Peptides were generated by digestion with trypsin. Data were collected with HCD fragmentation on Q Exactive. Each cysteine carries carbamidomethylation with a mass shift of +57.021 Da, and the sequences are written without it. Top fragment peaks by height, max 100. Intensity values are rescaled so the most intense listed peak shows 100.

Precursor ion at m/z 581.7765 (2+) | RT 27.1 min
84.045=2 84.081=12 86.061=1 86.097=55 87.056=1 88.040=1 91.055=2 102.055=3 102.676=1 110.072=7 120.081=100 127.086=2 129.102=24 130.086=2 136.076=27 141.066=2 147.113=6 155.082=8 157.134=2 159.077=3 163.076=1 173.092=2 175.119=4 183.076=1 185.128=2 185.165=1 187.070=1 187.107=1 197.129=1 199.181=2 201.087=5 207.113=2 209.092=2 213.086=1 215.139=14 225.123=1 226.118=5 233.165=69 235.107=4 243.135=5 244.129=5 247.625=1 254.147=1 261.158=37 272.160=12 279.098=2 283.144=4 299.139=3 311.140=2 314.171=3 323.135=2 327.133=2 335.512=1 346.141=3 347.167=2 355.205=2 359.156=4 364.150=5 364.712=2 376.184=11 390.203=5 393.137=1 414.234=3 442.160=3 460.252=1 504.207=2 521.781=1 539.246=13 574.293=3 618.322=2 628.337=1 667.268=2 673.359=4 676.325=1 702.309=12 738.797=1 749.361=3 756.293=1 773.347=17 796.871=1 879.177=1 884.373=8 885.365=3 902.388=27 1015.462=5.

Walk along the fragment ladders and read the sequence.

The neutral mass calculated from the precursor m/z 581.7765 and charge 2+ is 1161.538 Da.

y ladder, read from the C-terminal end, beginning with water plus a proton (19.018):
y1 147.113: +128.095 = K
y3 376.184: +229.071 = a gap (could be D + N, in either order)
y4 539.246: +163.062 = Y
y5 702.309: +163.063 = Y
y6 773.347: +71.038 = A
y8 1015.462: +242.115 = a gap (could be E + L/I, or N + Q, in either order)
Spacing between the final y ion and MH+: 147.08 = F

b series | from N-terminus | start H+ (1.007):
b2 261.158: +260.151 = a gap (could be F + L/I, in either order)
b3 390.203: +129.045 = E
b 902.388: +512.185 = unidentified residues
From the last b ion to the whole peptide (MH+ - H2O): 242.15 = a gap (could be K + N, in either order)

Joining the ladders at b 261.158 and y 1015.462: 113.07 = L/I
Joining the ladders at b 902.388 and y 376.184: 115.02 = D
Joining the ladders at b 902.388 and y 147.113: 114.05 = N

The peptide matched here is FLEAYYDNK; its mass is calculated as 1161.534 Da. These steps cannot tell L from I.

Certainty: almost certain, 99%
Annotated peaks: [(84.045, "E-H2O immonium"), (84.081, "K-NH3 immonium"), (86.097, "L/I immonium"), (87.056, "N immonium"), (88.040, "D immonium"), (102.055, "E immonium"), (120.081, "F immonium"), (129.102, "y(1)-H2O+"), (130.086, "y(1)-NH3+"), (136.076, "Y immonium"), (147.113, "y(1)+"), (173.092, "internal-EA-CO"), (183.076, "internal-EA-H2O"), (201.087, "internal-EA"), (207.113, "internal-AY-CO"), (215.139, "internal-LE-CO"), (225.123, "internal-LE-H2O"), (233.165, "a(2)+"), (235.107, "internal-AY"), (243.135, "internal-LE"), (244.129, "y(2)-NH3+"), (261.158, "b(2)+"), (279.098, "internal-YD"), (299.139, "internal-YY-CO"), (314.171, "internal-LEA"), (327.133, "internal-YY"), (346.141, "internal-EAY-H2O"), (359.156, "y(3)-NH3+"), (364.150, "internal-EAY"), (376.184, "y(3)+"), (390.203, "b(3)+"), (393.137, "internal-YDN"), (442.160, "internal-YYD"), (539.246, "y(4)+"), (702.309, "y(5)+"), (773.347, "y(6)+"), (884.373, "b(7)-H2O+"), (885.365, "y(7)-NH3+"), (902.388, "b(7)+"), (1015.462, "y(8)+")]